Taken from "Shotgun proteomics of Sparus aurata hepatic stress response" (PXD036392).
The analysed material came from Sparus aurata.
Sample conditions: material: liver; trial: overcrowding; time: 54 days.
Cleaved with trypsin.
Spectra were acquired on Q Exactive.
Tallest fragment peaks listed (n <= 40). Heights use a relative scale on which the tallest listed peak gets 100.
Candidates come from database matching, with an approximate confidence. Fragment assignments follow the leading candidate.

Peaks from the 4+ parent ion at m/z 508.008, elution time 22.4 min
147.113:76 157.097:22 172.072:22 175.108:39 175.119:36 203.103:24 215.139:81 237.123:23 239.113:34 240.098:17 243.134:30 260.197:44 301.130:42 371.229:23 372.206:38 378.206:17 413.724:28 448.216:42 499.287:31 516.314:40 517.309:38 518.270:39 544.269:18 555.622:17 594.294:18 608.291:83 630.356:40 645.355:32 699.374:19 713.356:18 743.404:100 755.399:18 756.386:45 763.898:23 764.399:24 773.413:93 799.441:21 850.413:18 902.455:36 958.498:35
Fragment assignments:
147.113  y1
175.108  a2
203.103  b2
260.197  y2
371.229  y3-NH3
499.287  y4-NH3
516.314  y4
608.291  b10²⁺
630.356  y5
699.374  y12²⁺
763.898  y13²⁺
764.399  y13²⁺ isotope
Sequence: TTYHEGLRQEPSNQQLK
Certainty: 0.99
Modifications: none | Molecular formula: C86H137N27O30 | Calculated monoisotopic mass: 2028.0025 Da | Intensity explained: 32% | Cleavages seen: 8 of 16 | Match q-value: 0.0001 | Source protein: Stress-induced-phosphoprotein 1 (STIP1, A0A671U2K8) | Organism: Sparus aurata | Neutral mass: 2028.003 Da | Residues the ladder does not order: Y3-H4, G6-E10, P11-S12